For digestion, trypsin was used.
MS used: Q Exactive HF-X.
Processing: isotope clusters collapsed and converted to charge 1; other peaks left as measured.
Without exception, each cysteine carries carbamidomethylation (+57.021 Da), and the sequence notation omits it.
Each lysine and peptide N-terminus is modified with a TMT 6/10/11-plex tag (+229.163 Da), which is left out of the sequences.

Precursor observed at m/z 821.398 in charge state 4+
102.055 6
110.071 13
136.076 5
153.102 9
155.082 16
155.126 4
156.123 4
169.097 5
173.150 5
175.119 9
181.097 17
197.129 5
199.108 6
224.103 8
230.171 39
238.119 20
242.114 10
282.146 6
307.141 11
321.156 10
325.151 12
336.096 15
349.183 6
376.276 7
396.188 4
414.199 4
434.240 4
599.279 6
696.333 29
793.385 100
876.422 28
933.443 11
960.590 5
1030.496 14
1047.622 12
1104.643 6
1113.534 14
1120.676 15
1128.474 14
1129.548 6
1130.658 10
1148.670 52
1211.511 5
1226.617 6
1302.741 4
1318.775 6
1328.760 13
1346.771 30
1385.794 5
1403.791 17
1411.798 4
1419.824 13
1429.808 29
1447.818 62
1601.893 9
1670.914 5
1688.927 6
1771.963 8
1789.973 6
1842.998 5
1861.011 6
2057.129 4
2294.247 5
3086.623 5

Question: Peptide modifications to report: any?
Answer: Yes, it has phosphorylation on T18 and phosphorylation on T21.

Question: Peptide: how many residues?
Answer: Length: 28 residues.

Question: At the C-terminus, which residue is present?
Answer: That is arginine (R).

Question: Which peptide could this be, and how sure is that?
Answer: {"AGKSGTSTPTTPGSTAIT[Phospho]PGT[Phospho]PPSYSSR": 0.99}

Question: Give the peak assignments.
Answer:
136.076,Imm-Y
155.082,int(PG)
175.119,y(1)
181.097,int(TP-18)
199.108,int(TP)
224.103,int(PGS-18)
230.171,intact tag
242.114,int(PGS)
282.146,int(PPS)
336.096,int(T[Phospho]PG)
349.183,y(3)
414.199,int(PGSTA)
599.279,y(5)
696.333,y(6)
793.385,y(7)
876.422,y(8)-98
933.443,y(9)-98
960.590,b(6)
1030.496,y(10)-98
1047.622,b(7)
1120.676,a(8)
1128.474,y(10)
1130.658,b(8)-18
1148.670,b(8)
1211.511,y(11)-98
1318.775,a(10)
1328.760,b(10)-18
1346.771,b(10)
1419.824,a(11)
1429.808,b(11)-18
1447.818,b(11)
1601.893,b(13)
1670.914,b(14)-18
1688.927,b(14)
1771.963,b(15)-18
1789.973,b(15)
1842.998,b(16)-18
1861.011,b(16)
2057.129,b(18)-98

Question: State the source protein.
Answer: Microtubule-associated protein 2 (MAP2, P11137), residues 1585 to 1612.